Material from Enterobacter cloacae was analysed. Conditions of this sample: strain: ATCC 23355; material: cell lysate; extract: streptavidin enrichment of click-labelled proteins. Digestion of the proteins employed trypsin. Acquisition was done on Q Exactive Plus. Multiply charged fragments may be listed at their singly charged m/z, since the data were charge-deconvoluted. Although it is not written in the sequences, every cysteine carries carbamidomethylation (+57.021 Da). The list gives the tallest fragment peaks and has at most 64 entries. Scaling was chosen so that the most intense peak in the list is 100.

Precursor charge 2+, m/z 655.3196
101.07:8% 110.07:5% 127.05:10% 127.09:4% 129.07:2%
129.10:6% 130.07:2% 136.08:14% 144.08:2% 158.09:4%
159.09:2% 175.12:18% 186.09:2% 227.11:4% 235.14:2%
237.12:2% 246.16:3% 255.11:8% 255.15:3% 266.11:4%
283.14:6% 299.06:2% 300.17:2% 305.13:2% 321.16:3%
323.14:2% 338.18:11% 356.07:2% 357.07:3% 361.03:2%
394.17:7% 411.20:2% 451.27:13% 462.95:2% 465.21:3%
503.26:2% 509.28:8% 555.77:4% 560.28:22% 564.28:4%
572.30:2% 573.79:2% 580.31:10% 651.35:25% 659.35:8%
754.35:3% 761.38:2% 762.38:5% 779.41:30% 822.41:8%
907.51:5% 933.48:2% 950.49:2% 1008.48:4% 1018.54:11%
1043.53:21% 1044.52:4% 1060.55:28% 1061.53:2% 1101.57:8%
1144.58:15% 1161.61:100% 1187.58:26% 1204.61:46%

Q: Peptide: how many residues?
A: It contains 10 residues.

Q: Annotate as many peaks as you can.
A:
175.12 y1
338.18 y2
509.28 y3
580.31 y4
933.48 y7
1061.53 y8
158.09 y1-NH3
321.16 y2-NH3
1044.52 y8-NH3
1144.58 y9-H2O
101.07 Q immonium
136.08 Y immonium

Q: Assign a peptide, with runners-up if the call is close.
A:
#1 M(+15.99)TQQPQAK(+43.01)YR [probable]